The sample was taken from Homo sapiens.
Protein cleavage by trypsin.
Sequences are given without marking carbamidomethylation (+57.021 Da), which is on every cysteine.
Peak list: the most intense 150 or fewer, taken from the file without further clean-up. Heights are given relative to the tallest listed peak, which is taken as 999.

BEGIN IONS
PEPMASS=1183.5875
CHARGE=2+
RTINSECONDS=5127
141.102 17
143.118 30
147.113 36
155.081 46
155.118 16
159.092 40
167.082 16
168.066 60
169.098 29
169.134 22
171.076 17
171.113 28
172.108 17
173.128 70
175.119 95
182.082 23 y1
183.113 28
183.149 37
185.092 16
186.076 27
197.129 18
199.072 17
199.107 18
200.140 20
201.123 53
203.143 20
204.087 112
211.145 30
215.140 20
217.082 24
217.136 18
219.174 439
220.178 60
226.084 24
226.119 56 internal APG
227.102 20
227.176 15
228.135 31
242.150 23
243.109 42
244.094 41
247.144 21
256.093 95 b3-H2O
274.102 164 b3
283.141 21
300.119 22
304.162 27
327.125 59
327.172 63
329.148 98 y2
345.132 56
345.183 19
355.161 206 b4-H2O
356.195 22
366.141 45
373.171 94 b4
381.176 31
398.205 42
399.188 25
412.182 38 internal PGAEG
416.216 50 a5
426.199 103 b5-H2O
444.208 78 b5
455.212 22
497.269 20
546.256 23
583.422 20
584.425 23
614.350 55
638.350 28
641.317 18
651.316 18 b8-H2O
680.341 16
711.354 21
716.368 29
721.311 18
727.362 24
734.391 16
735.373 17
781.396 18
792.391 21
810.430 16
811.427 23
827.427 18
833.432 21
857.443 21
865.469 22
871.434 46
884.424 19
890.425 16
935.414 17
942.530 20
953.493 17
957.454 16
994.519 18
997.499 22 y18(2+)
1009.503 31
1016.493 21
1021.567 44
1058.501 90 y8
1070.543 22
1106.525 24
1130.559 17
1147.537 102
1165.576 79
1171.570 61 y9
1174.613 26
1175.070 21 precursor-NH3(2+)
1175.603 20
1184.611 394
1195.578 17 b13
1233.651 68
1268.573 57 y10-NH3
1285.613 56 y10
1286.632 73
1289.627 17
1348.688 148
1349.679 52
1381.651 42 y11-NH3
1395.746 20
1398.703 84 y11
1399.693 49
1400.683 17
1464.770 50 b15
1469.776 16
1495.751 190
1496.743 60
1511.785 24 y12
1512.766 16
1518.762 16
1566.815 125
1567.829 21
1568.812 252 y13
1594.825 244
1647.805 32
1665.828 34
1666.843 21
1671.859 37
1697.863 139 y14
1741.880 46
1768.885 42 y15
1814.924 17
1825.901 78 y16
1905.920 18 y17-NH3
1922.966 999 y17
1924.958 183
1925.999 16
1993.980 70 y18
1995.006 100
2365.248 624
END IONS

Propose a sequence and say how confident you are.
#1 GDTVAPGAEGLLNLRPDDFVFY - high, 99%

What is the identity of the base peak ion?
That peak, m/z 1922.966, is y17: the last 17 residues (PGAEGLLNLRPDDFVFY), charge 1+.

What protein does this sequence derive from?
Laminin subunit alpha-5 (LAMA5, O15230), residues 2856 to 2877.

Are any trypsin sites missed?
It has none.